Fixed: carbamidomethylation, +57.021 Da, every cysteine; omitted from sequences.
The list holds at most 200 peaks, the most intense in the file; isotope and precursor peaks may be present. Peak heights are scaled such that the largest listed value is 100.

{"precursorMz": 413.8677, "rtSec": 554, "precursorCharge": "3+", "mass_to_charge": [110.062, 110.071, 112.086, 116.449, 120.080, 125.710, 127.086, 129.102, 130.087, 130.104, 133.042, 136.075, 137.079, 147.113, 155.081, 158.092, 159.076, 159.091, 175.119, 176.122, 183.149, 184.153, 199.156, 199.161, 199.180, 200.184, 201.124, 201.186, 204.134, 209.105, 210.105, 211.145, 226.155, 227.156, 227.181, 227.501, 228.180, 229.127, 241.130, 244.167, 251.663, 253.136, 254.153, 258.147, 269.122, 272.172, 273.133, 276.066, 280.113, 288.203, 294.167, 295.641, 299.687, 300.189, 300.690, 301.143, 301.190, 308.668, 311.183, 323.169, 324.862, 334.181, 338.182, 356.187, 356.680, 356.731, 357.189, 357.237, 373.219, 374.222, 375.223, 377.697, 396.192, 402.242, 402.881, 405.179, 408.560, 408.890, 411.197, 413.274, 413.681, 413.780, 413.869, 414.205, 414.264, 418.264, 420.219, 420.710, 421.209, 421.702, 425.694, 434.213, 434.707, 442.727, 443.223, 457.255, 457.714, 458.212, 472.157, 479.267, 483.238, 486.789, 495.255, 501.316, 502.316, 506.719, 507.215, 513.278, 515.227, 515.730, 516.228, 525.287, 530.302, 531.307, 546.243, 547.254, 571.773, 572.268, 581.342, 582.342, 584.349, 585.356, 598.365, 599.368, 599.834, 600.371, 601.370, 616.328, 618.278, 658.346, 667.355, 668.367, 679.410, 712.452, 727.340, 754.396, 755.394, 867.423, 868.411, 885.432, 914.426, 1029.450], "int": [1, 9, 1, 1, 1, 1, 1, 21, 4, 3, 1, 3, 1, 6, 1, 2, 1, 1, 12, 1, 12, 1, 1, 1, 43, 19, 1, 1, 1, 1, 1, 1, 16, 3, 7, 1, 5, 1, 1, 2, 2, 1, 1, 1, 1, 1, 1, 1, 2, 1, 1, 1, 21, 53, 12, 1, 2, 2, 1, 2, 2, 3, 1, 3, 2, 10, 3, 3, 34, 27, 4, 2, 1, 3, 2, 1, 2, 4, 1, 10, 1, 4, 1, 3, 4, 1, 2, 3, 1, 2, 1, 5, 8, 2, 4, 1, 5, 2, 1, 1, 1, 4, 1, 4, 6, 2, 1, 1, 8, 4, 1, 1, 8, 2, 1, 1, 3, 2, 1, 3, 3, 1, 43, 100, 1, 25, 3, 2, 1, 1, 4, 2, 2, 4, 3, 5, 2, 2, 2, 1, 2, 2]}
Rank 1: PIDCSHQNLR
Conf.: 99%
Modifications: only the fixed ones
Formula: C50H82N18O17S
Mass error: -1.1 ppm
Backbone bonds with an ion: 9 of 9
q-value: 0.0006
From protein: Alpha-2-macroglobulin like 1 (A2ML1, F1MB32)
Position in protein: 692-701
Taxon: Bos taurus
Order not fixed by the main ion series: none
Fragment ions: [(110.071, "imm(H)"), (112.086, "imm(R-NH3)"), (133.042, "imm(C(cam))"), (158.092, "y1-NH3"), (175.119, "y1"), (176.122, "y1 isotope"), (183.149, "a2"), (184.153, "a2 isotope"), (211.145, "b2"), (288.203, "y2"), (334.181, "y5²⁺"), (377.697, "y6²⁺"), (402.242, "y3"), (413.869, "precursor³⁺"), (457.714, "y7²⁺"), (458.212, "y7²⁺ isotope"), (506.719, "y8-NH3²⁺"), (513.278, "y4-NH3"), (515.227, "y8²⁺"), (515.730, "y8²⁺ isotope"), (516.228, "y8²⁺ 2nd isotope"), (530.302, "y4"), (531.307, "y4 isotope"), (571.773, "y9²⁺"), (667.355, "y5"), (754.396, "y6"), (755.394, "y6 isotope"), (914.426, "y7"), (1029.450, "y8")]

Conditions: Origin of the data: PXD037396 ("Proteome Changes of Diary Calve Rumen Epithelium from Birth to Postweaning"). The sample originates from Bos taurus. The sample: strain: Holstein; material: rumen epithelium. Proteins were proteolysed with trypsin. Fragmentation: HCD; instrument: Q Exactive HF.